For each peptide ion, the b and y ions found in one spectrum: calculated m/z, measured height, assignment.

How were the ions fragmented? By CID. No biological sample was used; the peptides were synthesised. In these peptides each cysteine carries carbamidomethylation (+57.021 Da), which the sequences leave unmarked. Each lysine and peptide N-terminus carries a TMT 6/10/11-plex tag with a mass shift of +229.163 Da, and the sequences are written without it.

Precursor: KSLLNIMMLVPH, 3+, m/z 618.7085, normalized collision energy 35
253.130  140 [y2]
352.198  10 [y3]
450.818  10 [b4^2]
507.839  30 [b5^2]
564.381  90 [b6^2]
587.428  10 [b1]
590.833  30 [y10^2]
596.323  30 [y5]
629.901  180 [b7^2]
695.422  500 [b8^2]
751.964  999 [b9^2]
787.544  70 [b3]
801.498  849 [b10^2]
850.024  20 [b11^2]

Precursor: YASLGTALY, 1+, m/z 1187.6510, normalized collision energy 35
393.234  200 [b1]
464.271  342 [b2]
524.271  57 [y5]
551.303  485 [b3]
637.356  143 [y6]
664.387  400 [b4]
721.408  371 [b5]
795.425  257 [y8]
822.456  599 [b6]
893.493  999 [b7]
1006.577  771 [b8]

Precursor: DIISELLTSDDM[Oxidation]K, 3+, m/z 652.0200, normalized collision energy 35
319.673  62 [y3^2]
376.276  999 [y1]
377.186  187 [y4^2]
420.702  375 [y5^2]
523.311  437 [y2]
527.768  250 [y7^2]
571.365  250 [b3]
584.310  125 [y8^2]
638.338  562 [y3]
658.397  62 [b4]
753.365  749 [y4]
787.440  500 [b5]
840.397  874 [y5]
900.524  874 [b6]
941.445  500 [y6]
1013.608  500 [b7]
1054.529  62 [y7]
1114.656  187 [b8]

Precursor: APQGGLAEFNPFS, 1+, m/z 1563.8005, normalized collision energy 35
526.319  40 [b3]
583.340  40 [b4]
640.362  90 [b5]
753.446  180 [b6]
824.483  200 [b7]
953.525  420 [b8]
1038.489  20 [y10]
1100.594  340 [b9]
1214.637  999 [b10]
1263.600  480 [y12]
1311.689  60 [b11]
1458.758  250 [b12]

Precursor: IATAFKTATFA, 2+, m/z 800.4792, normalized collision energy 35
343.254  360 [b1]
414.291  170 [b2]
515.339  130 [b3]
543.313  40 [y8^2]
545.855  240 [b6^2]
586.376  240 [b4]
593.837  90 [y9^2]
596.379  300 [b7^2]
629.356  130 [y10^2]
631.897  699 [b8^2]
682.421  999 [b9^2]
733.445  150 [b5]
755.955  559 [b10^2]
867.514  110 [y6]
1014.582  230 [y7]
1085.619  130 [y8]
1090.703  60 [b6]
1186.667  150 [y9]
1191.750  20 [b7]
1257.704  310 [y10]

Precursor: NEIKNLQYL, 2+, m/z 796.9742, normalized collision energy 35
344.213  40 [b1]
472.302  50 [b4^2]
473.256  100 [b2]
529.324  150 [b5^2]
586.340  280 [b3]
650.351  999 [y5]
731.427  759 [b8^2]
943.598  30 [b4]
1007.609  60 [y6]
1057.641  30 [b5]
1120.693  80 [y7]
1170.725  40 [b6]
1249.735  30 [y8]
1298.783  10 [b7]

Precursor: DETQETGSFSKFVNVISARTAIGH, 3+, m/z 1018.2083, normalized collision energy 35
345.197  190 [b1]
474.240  285 [b2]
512.799  48 [y10^2]
575.287  95 [b3]
619.354  48 [y12^2]
654.368  48 [y6]
703.346  143 [b4]
725.405  95 [y7]
812.437  285 [y8]
832.389  285 [b5]
834.928  761 [b11^2]
871.517  238 [y14^2]
908.462  619 [b12^2]
915.033  714 [y15^2]
925.521  285 [y9]
933.436  143 [b6]
957.996  761 [b13^2]
988.568  95 [y16^2]
990.458  285 [b7]
1024.590  95 [y10]
1032.084  95 [y17^2]
1060.594  143 [y18^2]
1064.552  476 [b15^2]
1111.118  285 [y19^2]
1121.094  143 [b16^2]
1138.633  333 [y11]
1164.610  190 [b17^2]
1175.640  143 [y20^2]
1237.701  143 [y12]
1239.669  95 [y21^2]
1278.179  143 [b19^2]
1290.193  333 [y22^2]
1311.590  95 [b10]
1328.703  48 [b20^2]
1354.714  285 [y23^2]
1364.221  95 [b21^2]
1384.770  523 [y13]
1420.763  190 [b22^2]
1449.274  999 [b23^2]
1668.848  143 [b11]
1829.059  95 [y15]

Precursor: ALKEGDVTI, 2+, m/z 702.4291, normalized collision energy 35
301.207  20 [b1]
414.291  20 [b2]
450.800  90 [b4^2]
479.310  20 [b5^2]
536.824  999 [b6^2]
586.358  220 [b7^2]
636.882  160 [b8^2]
771.549  10 [b3]
990.567  30 [y7]
1072.640  20 [b6]
1103.651  20 [y8]
1171.709  10 [b7]

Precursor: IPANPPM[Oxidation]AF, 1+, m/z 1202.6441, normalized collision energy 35
343.254  30 [b1]
440.307  10 [b2]
481.212  20 [y4]
511.344  60 [b3]
578.264  480 [y5]
625.387  380 [b4]
692.307  80 [y6]
722.440  80 [b5]
860.397  999 [y8]
966.528  30 [b7]
1037.565  200 [b8]

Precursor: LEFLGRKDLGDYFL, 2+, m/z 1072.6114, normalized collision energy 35
343.254  10 [b1]
472.297  30 [b2]
619.365  20 [b3]
651.919  30 [b7^2]
709.432  380 [b8^2]
727.366  10 [y6]
732.449  20 [b4]
765.974  30 [b9^2]
789.471  10 [b5]
794.485  40 [b10^2]
836.967  40 [y12^2]
842.393  70 [y7]
851.998  999 [b11^2]
933.530  130 [b12^2]
945.572  20 [b6]
1007.064  80 [b13^2]
1412.774  20 [y10]
1417.857  30 [b8]
1672.926  20 [y12]
1801.969  10 [y13]

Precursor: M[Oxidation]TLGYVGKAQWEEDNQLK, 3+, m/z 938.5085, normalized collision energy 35
376.276  333 [y1]
731.461  999 [y4]
762.436  166 [b10^2]
846.488  333 [y5]
952.518  500 [y12^2]
975.531  166 [y6]
1002.052  166 [y13^2]
1042.032  666 [b14^2]
1112.094  333 [y15^2]
1168.636  333 [y16^2]
1219.160  333 [y17^2]
1290.653  166 [y8]